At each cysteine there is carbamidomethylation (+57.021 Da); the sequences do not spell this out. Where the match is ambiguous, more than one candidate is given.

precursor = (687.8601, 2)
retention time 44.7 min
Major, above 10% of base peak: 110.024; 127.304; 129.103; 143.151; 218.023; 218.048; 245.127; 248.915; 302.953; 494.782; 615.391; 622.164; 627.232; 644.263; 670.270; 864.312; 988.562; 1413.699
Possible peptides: {"ANSNPFEVKVNR": "toss-up, 60%"}
Precursor neutral mass: 1373.706 Da
What each peak is:
245.127  a3
494.782  y8 2+
615.391  y5
988.562  y8

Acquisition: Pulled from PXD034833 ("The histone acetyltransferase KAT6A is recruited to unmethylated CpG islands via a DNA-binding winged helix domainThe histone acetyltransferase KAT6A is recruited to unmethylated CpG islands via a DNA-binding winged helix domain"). Organism: Homo sapiens. Digested with trypsin. Precursors were fragmented using HCD; instrument: Q Exactive HF.